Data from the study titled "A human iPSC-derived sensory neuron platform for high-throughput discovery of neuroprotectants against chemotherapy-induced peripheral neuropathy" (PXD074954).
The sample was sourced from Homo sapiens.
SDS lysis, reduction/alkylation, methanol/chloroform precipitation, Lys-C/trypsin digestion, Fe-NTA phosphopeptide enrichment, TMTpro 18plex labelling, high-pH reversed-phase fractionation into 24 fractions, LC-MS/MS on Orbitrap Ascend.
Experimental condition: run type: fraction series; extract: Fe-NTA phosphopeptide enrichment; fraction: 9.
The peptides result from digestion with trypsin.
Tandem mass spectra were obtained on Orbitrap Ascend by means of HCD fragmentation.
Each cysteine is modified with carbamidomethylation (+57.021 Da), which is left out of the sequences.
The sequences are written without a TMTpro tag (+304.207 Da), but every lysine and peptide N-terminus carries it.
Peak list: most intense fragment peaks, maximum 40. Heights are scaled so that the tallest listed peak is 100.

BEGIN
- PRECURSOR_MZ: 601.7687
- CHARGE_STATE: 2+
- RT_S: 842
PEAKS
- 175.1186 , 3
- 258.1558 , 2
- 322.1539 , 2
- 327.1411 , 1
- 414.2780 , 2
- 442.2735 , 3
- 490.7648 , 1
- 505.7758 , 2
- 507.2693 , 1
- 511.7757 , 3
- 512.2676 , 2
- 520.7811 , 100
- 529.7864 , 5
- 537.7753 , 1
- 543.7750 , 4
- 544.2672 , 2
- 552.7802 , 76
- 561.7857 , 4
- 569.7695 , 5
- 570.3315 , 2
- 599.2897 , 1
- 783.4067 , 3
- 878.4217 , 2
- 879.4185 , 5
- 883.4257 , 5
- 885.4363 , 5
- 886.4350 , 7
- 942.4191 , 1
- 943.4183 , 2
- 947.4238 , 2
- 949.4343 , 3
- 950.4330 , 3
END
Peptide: HQS[Phospho]GSM[Oxidation]R, moderate / HQSGS[Phospho]M[Oxidation]R, very low
Localization is not certain.
From protein: Pleckstrin homology domain-containing family A member 6 (PLEKHA6, Q9Y2H5) | Taxon: Homo sapiens | Observed mass: 1201.523 Da
What each peak is (top candidate): y1 175.1186; y2-CH4SO 258.1558; y2 322.1539; a1 414.2780; b1 442.2735; precursor-H3PO4++ 552.7802; precursor-CH4SO++ 569.7695; b2 570.3315; b5-H3PO4 783.4067